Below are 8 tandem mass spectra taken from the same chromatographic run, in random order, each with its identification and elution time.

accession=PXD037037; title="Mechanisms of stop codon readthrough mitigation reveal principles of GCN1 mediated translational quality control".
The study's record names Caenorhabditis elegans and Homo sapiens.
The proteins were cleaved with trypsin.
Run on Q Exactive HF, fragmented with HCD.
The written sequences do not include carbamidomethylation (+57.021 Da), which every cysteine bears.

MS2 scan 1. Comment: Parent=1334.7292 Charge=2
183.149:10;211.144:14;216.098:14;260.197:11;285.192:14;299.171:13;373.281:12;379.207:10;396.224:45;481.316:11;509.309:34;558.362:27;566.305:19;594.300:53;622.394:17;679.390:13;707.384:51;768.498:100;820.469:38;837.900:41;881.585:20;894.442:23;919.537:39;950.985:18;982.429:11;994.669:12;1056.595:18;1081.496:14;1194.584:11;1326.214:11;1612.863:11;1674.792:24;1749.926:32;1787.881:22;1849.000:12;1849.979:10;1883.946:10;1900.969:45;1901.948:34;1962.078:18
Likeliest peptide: NTIQHILVHMENEDILPLGQILK
Conf.: secure, 99%
Not ruled out: none found
Peak identities: 183.15 -> LP-CO internal | 211.14 -> LP internal | 216.10 -> b2 | 260.20 -> y2 | 299.17 -> LGQ internal | 373.28 -> y3 | 379.21 -> IQH internal | 396.22 -> PLGQ internal | 509.31 -> PLGQI internal | 558.36 -> y5 | 566.31 -> a5 | 594.30 -> b5 | 622.39 -> PLGQIL internal | 679.39 -> a6 | 707.38 -> b6 | 768.50 -> y7 | 820.47 -> b7 | 837.90 -> b14++ | 881.59 -> y8 | 894.44 -> b15++ | 919.54 -> b8 | 950.99 -> b16++ | 994.67 -> y9 | 1056.60 -> b9 | 1326.21 -> precursor-NH3++ | 1612.86 -> y14 | 1674.79 -> b14 | 1749.93 -> y15 | 1787.88 -> b15 | 1849.00 -> y16 | 1883.95 -> b16-NH3 | 1900.97 -> b16 | 1962.08 -> y17
RT (min): 142.4

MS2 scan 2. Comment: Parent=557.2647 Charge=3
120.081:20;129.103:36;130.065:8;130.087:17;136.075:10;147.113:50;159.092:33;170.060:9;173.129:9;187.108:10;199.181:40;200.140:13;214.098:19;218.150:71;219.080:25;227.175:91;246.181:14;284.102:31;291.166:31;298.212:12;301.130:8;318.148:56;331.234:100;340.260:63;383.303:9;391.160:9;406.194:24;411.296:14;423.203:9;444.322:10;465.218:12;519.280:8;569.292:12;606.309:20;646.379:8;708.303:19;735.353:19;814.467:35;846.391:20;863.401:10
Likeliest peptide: M(ox)AVFQDVQESIDGSK
Conf.: secure, 99%
Not ruled out: none found
Peak identities: 120.08 -> immonium F | 129.10 -> y1-H2O | 130.09 -> y1-NH3 | 147.11 -> y1 | 219.08 -> b2 | 291.17 -> y3 | 318.15 -> b3 | 391.16 -> FQD internal | 406.19 -> y4 | 423.20 -> y8-H2O++ | 465.22 -> b4 | 519.28 -> y5 | 606.31 -> y6 | 708.30 -> b6 | 735.35 -> y7 | 846.39 -> y8-NH3
RT (min): 103.9

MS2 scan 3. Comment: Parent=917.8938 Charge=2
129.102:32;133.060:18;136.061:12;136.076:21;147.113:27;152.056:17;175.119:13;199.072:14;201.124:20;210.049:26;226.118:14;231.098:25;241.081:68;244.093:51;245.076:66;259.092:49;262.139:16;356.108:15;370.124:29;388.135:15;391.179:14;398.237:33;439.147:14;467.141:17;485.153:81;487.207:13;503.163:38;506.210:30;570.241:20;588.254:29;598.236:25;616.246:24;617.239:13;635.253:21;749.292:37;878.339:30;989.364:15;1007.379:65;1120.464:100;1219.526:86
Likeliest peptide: EEEDIVIEENEDEDK
Conf.: secure, 99%
Not ruled out: none found
Peak identities: 129.10 -> y1-H2O | 147.11 -> y1 | 231.10 -> a2 | 241.08 -> b2-H2O | 244.09 -> EN internal | 245.08 -> ED internal | 259.09 -> b2 | 262.14 -> y2 | 370.12 -> b3-H2O | 388.14 -> b3 | 391.18 -> y3 | 485.15 -> b4-H2O | 503.16 -> b4 | 506.21 -> y4 | 588.25 -> a5 | 598.24 -> b5-H2O | 616.25 -> b5 | 617.24 -> y5-H2O | 635.25 -> y5 | 749.29 -> y6 | 878.34 -> y7 | 989.36 -> y8-H2O | 1007.38 -> y8 | 1120.46 -> y9 | 1219.53 -> y10
RT (min): 71.7

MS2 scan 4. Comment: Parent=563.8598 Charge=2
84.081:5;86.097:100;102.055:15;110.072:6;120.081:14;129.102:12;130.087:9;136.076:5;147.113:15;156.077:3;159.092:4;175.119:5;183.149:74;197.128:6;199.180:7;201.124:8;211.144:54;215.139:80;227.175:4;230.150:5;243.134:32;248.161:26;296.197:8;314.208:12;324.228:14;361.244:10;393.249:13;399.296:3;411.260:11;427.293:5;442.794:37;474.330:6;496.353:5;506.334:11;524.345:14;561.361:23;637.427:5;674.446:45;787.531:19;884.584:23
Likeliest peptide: LEPLISLITK
Conf.: secure, 99%
Not ruled out: none found
Peak identities: 84.08 -> immonium K-NH3 | 86.10 -> immonium L/I | 102.06 -> immonium E | 129.10 -> y1-H2O | 130.09 -> y1-NH3 | 147.11 -> y1 | 183.15 -> PL-CO internal | 199.18 -> LI-CO internal | 201.12 -> IS internal | 211.14 -> PL internal | 215.14 -> a2 | 227.18 -> LI internal | 230.15 -> y2-H2O | 243.13 -> b2 | 248.16 -> y2 | 296.20 -> LIS-H2O internal | 314.21 -> LIS internal | 324.23 -> PLI internal | 361.24 -> y3 | 411.26 -> PLIS internal | 427.29 -> LISL internal | 442.79 -> y8++ | 474.33 -> y4 | 524.35 -> PLISL internal | 561.36 -> y5 | 637.43 -> PLISLI internal | 674.45 -> y6 | 787.53 -> y7 | 884.58 -> y8
RT (min): 142.1

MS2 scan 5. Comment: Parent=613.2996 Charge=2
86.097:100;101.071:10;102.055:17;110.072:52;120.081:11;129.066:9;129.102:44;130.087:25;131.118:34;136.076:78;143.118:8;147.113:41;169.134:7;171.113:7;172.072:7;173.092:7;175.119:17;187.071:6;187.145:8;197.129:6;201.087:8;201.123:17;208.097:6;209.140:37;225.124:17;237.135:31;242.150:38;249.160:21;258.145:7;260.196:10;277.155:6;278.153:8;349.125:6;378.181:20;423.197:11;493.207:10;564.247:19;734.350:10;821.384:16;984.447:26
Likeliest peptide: LQYSGIADCAK
Conf.: secure, 99%
Not ruled out: none found
Peak identities: 86.10 -> immonium L/I | 101.07 -> immonium Q | 129.10 -> y1-H2O | 130.09 -> y1-NH3 | 136.08 -> immonium Y | 143.12 -> GI-CO internal | 147.11 -> y1 | 171.11 -> GI internal | 187.07 -> AD internal | 201.12 -> y2-NH3 | 225.12 -> b2-NH3 | 242.15 -> b2 | 258.15 -> SGI internal | 378.18 -> y3 | 493.21 -> y4 | 564.25 -> y5 | 734.35 -> y7 | 821.38 -> y8 | 984.45 -> y9
RT (min): 63.7

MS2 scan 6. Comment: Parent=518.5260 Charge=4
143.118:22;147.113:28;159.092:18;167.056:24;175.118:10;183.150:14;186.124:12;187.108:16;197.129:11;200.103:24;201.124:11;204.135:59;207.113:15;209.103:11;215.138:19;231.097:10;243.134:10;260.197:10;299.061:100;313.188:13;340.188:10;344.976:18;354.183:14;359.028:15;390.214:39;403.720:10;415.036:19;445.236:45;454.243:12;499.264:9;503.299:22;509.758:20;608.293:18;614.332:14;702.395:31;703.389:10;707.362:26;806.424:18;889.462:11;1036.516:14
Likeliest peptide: AHVHYVVTEYGIAQLWGK
Conf.: secure, 99%
Not ruled out: none found
Peak identities: 147.11 -> y1 | 159.09 -> immonium W | 186.12 -> y2-H2O | 187.11 -> y2-NH3 | 200.10 -> AQ internal | 201.12 -> VT internal | 204.14 -> y2 | 209.10 -> b2 | 231.10 -> TE internal | 313.19 -> IAQ internal | 354.18 -> b6++ | 390.21 -> y3 | 403.72 -> b7++ | 445.24 -> b4 | 454.24 -> b8++ | 499.26 -> VHYV internal | 503.30 -> y4 | 509.76 -> b9-H2O++ | 608.29 -> b5 | 614.33 -> y5-NH3 | 702.40 -> y6 | 707.36 -> b6 | 806.42 -> b7 | 889.46 -> b8-H2O | 1036.52 -> b9
RT (min): 126.1

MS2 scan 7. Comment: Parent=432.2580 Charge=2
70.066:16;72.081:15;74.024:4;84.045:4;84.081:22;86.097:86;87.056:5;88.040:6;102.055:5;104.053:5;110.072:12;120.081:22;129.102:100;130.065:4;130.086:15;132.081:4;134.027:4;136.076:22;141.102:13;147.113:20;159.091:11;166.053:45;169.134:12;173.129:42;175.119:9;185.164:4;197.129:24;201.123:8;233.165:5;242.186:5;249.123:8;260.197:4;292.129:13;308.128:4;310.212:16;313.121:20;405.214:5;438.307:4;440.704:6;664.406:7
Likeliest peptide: KIVPFIM(ox)
Conf.: probable, 90%
Not ruled out: none found
Peak identities: 70.07 -> immonium P | 72.08 -> immonium V | 84.08 -> immonium K-NH3 | 86.10 -> immonium L/I | 102.06 -> y1-CH4SO | 104.05 -> immonium M | 120.08 -> immonium F | 166.05 -> y1 | 242.19 -> b2 | 310.21 -> IVP internal | 438.31 -> b4
RT (min): 95.0

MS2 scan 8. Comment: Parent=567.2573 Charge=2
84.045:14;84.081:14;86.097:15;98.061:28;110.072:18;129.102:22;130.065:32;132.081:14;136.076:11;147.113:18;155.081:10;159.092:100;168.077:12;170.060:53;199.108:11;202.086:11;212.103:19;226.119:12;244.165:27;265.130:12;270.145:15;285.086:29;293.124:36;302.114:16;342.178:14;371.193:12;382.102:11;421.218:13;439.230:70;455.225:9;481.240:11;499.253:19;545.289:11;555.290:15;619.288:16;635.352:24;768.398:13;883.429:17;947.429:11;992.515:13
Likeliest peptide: WDNVNNM(ox)PK
Conf.: secure, 99%
Not ruled out: none found
Peak identities: 84.08 -> immonium K-NH3 | 129.10 -> y1-H2O | 147.11 -> y1 | 159.09 -> immonium W | 244.17 -> y2 | 302.11 -> b2 | 555.29 -> y5-CH4SO | 619.29 -> y5 | 768.40 -> y7-CH4SO | 883.43 -> y8-CH4SO | 947.43 -> y8
RT (min): 30.7